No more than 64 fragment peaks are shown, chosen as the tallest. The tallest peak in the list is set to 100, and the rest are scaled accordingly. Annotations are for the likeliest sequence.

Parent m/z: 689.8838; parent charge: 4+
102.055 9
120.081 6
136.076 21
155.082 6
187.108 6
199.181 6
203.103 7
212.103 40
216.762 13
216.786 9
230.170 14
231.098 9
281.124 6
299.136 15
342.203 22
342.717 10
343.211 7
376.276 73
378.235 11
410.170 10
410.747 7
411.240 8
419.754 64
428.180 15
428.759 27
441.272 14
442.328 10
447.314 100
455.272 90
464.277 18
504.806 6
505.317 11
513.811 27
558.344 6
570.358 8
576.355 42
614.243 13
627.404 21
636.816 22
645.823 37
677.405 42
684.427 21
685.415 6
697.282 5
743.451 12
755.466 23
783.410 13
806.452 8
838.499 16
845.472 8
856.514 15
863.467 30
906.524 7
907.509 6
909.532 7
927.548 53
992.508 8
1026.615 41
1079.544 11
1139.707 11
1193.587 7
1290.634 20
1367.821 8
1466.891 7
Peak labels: 102.06: imm(E), 203.10: int. ET-CO, 212.10: int. PN, 230.17: tag ion, 231.10: int. ET, 281.12: int. PNS-H2O, 299.14: int. PNS, 342.20: int. LLD, 376.28: y1, 428.18: int. PNSE, 441.27: int. VLLD, 442.33: b2, 447.31: y2, 558.34: y3-H2O, 576.36: y3, 614.24: int. PNSEGE, 627.40: b4, 636.82: y10-H2O++, 645.82: y10++, 677.41: y4, 684.43: b5, 755.47: b6, 806.45: y5, 838.50: b7-H2O, 845.47: y6-H2O, 856.51: b7, 863.47: y6, 909.53: b8-H2O, 927.55: b8, 992.51: y7, 1026.62: b9, 1079.54: y8, 1139.71: b10, 1193.59: y9, 1290.63: y10, 1367.82: b12, 1466.89: b13
Top hit: (+229.16)-LVGQGATAVLLDVPNSEGETEAK(+229.16)
Confidence: 99%
PTMs: a TMT 6/10/11-plex tag on the N-terminus and a TMT 6/10/11-plex tag on K23
Molecular formula: C114[13C]8H204N28[15N]2O41
Calculated mass: 2755.5009 Da
Explained intensity: 66%
Protein's organism: Rattus norvegicus
Precursor neutral mass: 2755.506 Da
Order not shown by the fragments: L1-V2, G3-Q4, L11-D12

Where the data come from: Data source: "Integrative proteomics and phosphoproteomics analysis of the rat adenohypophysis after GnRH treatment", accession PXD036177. The specimen is from Rattus norvegicus. Recorded for this sample: material: adenohypophysis; multiplexed conditions: negative control and GnRH (gonadorelin) treated. Peptides were generated by digestion with trypsin. The instrument was Q Exactive HF, and the fragmentation method was HCD.